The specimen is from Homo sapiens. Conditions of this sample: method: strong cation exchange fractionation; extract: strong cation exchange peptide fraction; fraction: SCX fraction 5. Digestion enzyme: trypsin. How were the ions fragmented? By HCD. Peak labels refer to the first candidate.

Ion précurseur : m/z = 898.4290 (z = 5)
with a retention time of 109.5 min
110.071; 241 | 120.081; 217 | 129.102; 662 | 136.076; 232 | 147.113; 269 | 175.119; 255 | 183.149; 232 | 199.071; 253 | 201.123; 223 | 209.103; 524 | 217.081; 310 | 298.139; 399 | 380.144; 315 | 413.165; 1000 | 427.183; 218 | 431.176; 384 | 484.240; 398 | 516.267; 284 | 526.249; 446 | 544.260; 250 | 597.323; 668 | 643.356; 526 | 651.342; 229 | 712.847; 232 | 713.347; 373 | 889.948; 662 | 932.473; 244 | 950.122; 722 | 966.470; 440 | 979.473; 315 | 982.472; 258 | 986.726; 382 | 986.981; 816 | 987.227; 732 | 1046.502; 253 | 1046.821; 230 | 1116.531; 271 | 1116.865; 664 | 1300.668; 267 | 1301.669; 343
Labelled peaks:
413.165  b4-H2O
597.323  PEEKL internal
1116.865  y30+++
526.249  b5-H2O
966.470  y17++
298.139  b3-H2O
484.240  PEEK internal
431.176  b4
979.473  y26+++
217.081  b2
516.267  a5
175.119  y1
199.071  b2-H2O
544.260  b5
110.071  immonium H
1046.821  y28+++
Call: ESVDLPEEKLPISDSPPDTQEIHVIEQEKLEAQ[Deamidated]DSGEEAR
Assignment confidence: very weak
Other candidates: ESVDLPEEKLPISDSPPDTQEIHVIEQ[Deamidated]EKLEAQDSGEEAR [very weak]; ESVDLPEEKLPISDSPPDTQEIHVIEQEKLEAQDSGEEAR as its M+1 isotope [very weak]; ESVDLPEEKLPISDSPPDTQ[Deamidated]EIHVIEQEKLEAQDSGEEAR [very weak]